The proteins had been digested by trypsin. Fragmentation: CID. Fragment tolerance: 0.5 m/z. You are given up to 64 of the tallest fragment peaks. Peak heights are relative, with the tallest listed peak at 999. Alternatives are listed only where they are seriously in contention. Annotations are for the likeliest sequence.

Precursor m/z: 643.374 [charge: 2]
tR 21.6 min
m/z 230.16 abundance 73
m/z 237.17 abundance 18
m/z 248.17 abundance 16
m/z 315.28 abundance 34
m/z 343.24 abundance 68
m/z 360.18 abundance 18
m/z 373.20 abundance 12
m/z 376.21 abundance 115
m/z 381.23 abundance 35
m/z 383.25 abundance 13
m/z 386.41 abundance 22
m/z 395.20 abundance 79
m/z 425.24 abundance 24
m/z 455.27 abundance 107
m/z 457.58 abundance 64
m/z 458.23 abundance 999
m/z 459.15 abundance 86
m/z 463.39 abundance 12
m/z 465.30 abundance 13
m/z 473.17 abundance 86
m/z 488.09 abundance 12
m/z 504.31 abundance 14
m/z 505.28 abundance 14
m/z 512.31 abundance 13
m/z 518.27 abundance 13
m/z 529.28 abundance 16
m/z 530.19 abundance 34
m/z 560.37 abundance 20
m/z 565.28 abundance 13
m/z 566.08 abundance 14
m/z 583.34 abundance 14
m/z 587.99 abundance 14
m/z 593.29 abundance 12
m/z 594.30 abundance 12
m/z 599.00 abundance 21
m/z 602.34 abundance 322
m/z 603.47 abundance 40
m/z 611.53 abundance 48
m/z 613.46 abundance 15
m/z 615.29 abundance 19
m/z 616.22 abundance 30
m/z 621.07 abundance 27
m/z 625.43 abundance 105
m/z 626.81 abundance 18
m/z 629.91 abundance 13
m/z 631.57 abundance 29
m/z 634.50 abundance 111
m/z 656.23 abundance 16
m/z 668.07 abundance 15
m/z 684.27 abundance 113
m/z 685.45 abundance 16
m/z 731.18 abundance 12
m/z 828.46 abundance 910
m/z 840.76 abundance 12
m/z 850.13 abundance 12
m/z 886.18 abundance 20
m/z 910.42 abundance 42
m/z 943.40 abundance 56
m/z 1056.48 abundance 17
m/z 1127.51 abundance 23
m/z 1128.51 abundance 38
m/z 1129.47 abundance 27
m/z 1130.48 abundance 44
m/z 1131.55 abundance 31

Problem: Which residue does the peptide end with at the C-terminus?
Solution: K = lysine.

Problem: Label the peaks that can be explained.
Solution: y1 +K[+229.1629] 376.21, y3 +PE 602.34, y5 +PE 828.46, y6 +D 943.40, b1 +[+229.1629]-L 343.24, b2 +D 458.23, b4 +PE 684.27, b6 +PE 910.42, a1 315.28, prec-H2O^2+ 634.50, b2 isotope 459.15, y3 isotope 603.47, b4 isotope 685.45

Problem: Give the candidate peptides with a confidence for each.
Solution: [+229.1629]-LDPEPEK[+229.1629]
Certainty: 99%

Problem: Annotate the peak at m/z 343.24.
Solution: m/z 343.24 corresponds to b1, i.e. the first residue (L), charge 1+.

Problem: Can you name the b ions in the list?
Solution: b1, b2, b4 and b6.

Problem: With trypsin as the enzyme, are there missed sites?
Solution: The peptide contains none.